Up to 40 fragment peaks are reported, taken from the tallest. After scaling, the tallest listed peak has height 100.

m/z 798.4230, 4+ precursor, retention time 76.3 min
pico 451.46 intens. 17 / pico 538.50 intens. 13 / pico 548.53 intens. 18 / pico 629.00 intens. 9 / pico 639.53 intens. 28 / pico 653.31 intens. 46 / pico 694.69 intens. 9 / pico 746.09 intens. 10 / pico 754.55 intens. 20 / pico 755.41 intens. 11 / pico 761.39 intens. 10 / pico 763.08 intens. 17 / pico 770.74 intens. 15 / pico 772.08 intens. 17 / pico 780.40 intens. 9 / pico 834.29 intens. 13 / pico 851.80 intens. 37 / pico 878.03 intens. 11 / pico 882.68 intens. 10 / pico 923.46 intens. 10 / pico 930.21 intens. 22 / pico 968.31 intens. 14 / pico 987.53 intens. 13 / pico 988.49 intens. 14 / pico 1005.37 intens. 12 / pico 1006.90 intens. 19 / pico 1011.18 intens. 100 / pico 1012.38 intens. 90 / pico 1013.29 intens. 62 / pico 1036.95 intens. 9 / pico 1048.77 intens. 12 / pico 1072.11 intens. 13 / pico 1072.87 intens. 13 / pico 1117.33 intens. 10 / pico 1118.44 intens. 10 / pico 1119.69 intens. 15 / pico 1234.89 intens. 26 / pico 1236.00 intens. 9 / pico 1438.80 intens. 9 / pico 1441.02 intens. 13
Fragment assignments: 451.46 y1 +K[TMTpro], 538.50 y2 +S, 639.53 y3 +T, 763.08 y10^2+, 653.31 y11^3+ +K[TMTpro], 1036.95 y12^2+ +D, 1072.11 y13^2+ +A, 772.08 y15^3+ +GI, 878.03 y18^3+ +GTC[Carbamidomethyl], 930.21 y20^3+ +GV, 1048.77 b8, 1119.69 b9 +A, 1234.89 b10 +D, 834.29 b11^2+ +K[TMTpro], 882.68 b12^2+ +P, 1236.00 b10 isotope
Proposed peptide: [TMTpro]-VGVGTC[Carbamidomethyl]GIADK[TMTpro]PMTQYQDTSK[TMTpro] with a sodium ion in place of a proton (+21.982 Da); the site is not settled
Confidence: 90%
Alternatives: -
Measured neutral mass: 3189.663 Da

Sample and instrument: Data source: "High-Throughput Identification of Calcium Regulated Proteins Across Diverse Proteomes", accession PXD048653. Organism(s): Homo sapiens. Sample conditions: strain: HEK293T; material: cell lysate, soluble fraction after heating; treatment: thermal gradient 42-62 °C (PISA). The protease here was trypsin. These are CID spectra acquired on Orbitrap Eclipse. Low-resolution MS/MS; allow 0.5 m/z on fragment masses.